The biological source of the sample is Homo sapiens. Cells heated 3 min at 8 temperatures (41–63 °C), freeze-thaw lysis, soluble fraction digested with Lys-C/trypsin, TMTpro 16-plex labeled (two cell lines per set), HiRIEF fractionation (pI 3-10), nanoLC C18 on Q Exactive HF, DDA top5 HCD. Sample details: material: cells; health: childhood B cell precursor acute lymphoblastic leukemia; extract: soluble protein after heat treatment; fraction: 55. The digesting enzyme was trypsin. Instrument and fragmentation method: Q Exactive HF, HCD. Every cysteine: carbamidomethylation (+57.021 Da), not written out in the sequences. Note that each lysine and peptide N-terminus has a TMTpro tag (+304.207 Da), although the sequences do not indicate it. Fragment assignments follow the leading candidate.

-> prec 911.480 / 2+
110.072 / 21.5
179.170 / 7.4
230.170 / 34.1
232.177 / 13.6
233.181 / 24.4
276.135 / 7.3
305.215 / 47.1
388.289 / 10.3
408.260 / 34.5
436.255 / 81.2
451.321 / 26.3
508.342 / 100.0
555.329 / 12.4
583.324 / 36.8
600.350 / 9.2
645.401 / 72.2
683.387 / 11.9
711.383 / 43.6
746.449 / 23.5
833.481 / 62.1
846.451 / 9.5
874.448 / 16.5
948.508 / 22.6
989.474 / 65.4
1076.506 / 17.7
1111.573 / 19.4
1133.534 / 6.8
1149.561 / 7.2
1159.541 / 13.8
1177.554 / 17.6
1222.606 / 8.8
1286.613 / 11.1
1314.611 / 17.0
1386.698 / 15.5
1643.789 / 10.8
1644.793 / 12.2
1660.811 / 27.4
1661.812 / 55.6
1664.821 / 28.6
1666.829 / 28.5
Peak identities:
ion	m/z
y1 +K	451.321
y2 +G	508.342
y3 +H	645.401
y4 +T	746.449
y5 +S	833.481
y6 +D	948.508
y7 +Y	1111.573
y9 +FQ	1386.698
b1 +M	436.255
b2 +F	583.324
b3 +Q	711.383
b4 +Y	874.448
b5 +D	989.474
b6 +S	1076.506
b7 +T	1177.554
b8 +H	1314.611
y8-NH3	1222.606
b7-H2O	1159.541
a1	408.260
a2	555.329
a3	683.387
a4	846.451
a7	1149.561
a8	1286.613
internal-FQ	276.135
imm(H)	110.072
tag ion	305.215
Peptide: MFQYDSTHGK
Probability: 99%
Modifications: only the fixed ones
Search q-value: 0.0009
Source protein: Glyceraldehyde-3-phosphate dehydrogenase (GAPDH, P04406)
Protein's organism: Homo sapiens
Order not shown by the fragments: none